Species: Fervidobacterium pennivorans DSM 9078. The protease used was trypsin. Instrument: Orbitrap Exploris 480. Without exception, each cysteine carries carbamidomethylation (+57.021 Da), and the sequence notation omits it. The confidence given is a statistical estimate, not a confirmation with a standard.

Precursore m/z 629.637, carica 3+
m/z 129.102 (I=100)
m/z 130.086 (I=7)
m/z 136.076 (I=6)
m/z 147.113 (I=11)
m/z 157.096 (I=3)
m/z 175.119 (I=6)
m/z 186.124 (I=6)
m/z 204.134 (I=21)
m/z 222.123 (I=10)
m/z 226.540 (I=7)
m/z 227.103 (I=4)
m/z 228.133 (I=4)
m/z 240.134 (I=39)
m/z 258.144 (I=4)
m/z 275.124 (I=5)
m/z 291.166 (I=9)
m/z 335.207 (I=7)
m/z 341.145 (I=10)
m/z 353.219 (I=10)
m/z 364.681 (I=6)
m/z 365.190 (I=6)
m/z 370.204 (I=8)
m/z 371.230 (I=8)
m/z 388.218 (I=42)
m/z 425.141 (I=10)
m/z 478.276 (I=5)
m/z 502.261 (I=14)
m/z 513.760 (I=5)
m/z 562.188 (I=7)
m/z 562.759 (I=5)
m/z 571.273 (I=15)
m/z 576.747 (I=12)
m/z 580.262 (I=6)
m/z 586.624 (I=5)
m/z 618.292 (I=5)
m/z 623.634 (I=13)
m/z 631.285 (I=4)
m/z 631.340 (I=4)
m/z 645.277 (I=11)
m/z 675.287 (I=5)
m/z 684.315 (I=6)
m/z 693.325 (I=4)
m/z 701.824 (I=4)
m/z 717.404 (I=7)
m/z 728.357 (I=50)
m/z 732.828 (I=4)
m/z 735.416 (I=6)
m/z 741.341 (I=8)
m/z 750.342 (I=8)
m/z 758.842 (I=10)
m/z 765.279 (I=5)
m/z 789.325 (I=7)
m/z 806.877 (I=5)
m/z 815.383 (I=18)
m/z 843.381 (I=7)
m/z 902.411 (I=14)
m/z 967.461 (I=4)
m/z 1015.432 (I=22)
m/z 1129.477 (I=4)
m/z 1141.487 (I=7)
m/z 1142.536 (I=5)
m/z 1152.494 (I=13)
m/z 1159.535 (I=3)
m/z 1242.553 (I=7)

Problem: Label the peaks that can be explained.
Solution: 147.113: y1 +K, 204.134: y2 +G, 291.166: y3 +S, 388.218: y4 +P, 502.261: y5 +N, 728.357: y7 +PE, 364.681: y7++, 843.381: y8 +D, 1015.432: y10 +GD, 1152.494: y11 +H, 576.747: y11++, 645.277: y12++ +H, 701.824: y13++ +L, 758.842: y14++ +N, 815.383: y15++ +L, 586.624: y16+++ +K, 258.144: b2 +EK, 371.230: b3 +L, 735.416: b6 +NLH, 693.325: b12++, 750.342: b13++ +N, 129.102: y1-H2O, 130.086: y1-NH3, 186.124: y2-H2O, 370.204: y4-H2O, 806.877: y15-NH3++, 240.134: b2-H2O, 353.219: b3-H2O, 717.404: b6-H2O, 513.760: b9-H2O++, 571.273: b10-H2O++, 684.315: b12-H2O++, 741.341: b13-H2O++, 623.634: precursor-H2O+++, 227.103: int PE, 228.133: int LN, 275.124: int HH, 341.145: int PEN, 365.190: int NLH, 425.141: int HGDD, 478.276: int LNLH

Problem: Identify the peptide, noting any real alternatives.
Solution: EKLNLHHGDDPENPSGK
Estimated probability: 99%